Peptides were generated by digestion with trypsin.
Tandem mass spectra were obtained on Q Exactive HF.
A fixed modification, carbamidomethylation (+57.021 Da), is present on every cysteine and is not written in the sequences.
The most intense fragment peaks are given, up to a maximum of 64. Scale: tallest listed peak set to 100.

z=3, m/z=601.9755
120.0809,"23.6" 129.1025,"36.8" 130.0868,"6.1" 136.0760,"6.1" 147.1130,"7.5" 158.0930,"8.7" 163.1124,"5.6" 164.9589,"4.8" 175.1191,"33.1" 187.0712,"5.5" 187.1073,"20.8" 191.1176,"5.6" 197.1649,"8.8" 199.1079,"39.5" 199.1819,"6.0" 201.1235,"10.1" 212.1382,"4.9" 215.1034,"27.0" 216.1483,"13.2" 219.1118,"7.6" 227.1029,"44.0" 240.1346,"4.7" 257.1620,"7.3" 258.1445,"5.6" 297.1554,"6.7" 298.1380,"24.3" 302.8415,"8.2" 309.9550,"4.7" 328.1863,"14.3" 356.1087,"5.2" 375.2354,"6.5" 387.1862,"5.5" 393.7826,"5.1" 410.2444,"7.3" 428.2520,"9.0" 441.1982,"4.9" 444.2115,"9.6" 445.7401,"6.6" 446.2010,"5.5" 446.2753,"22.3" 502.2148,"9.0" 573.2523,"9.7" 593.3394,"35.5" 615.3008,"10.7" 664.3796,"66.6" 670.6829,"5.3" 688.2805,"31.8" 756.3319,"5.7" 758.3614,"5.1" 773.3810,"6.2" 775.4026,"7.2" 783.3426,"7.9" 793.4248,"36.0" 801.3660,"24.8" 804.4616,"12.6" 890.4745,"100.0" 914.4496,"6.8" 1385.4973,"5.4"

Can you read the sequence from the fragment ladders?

In neutral form, the 3+ precursor at m/z 601.9755 has a mass of 1802.905 Da.

Start at 19.018 (water plus a proton) and follow the y series from the C-terminus:
y1 175.1191: +156.1013 = R
y3 375.2354: +200.1163 = a gap, perhaps L/I + S, or T + V
y4 446.2753: +71.0399 = A
y5 593.3394: +147.0641 = F
y6 664.3796: +71.0402 = A
y7 793.4248: +129.0452 = E
y8 890.4745: +97.0497 = P
Spacing between the final y ion and MH+: 913.44 = a gap that this step does not resolve

Reading the b ions from the N-terminus, with a proton (1.007) as the start:
b? 187.0712: +186.0639 = a gap, perhaps W, or A + D, or E + G
b? 444.2115: +257.1403 = a gap, perhaps E + K, or R + T
b? 573.2523: +129.0408 = E
b? 688.2805: +115.0282 = D
b? 801.3660: +113.0855 = L/I
b? 914.4496: +113.0836 = L/I

These steps get as far as [186.0639][257.1403]EDLLPEAFA[200.1163]R, leaving the gaps open. L stands for leucine or isoleucine, which have the same mass.

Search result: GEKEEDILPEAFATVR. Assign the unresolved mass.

186.0639: GE, 186.064 by calculation
257.1403: KE, 257.138 by calculation
200.1163: TV, 200.116 by calculation
Calculated mass 1802.905 Da; observed 1802.905 Da.

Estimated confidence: 99%
Identified fragments: 175.1191 -> y1 | 375.2354 -> y3 | 446.2753 -> y4 | 593.3394 -> y5 | 664.3796 -> y6 | 793.4248 -> y7 | 890.4745 -> y8 | 445.7401 -> y8²⁺ | 187.0712 -> b2 | 444.2115 -> b4 | 573.2523 -> b5 | 688.2805 -> b6 | 801.3660 -> b7 | 914.4496 -> b8 | 158.0930 -> y1-NH3 | 257.1620 -> y2-NH3 | 775.4026 -> y7-H2O | 297.1554 -> b3-H2O | 298.1380 -> b3-NH3 | 191.1176 -> int AF-CO | 199.1079 -> int PE-CO | 201.1235 -> int TV | 219.1118 -> int AF | 227.1029 -> int PE | 240.1346 -> int EK-H2O | 258.1445 -> int EK | 387.1862 -> int EKE | 502.2148 -> int KEED | 120.0809 -> immonium F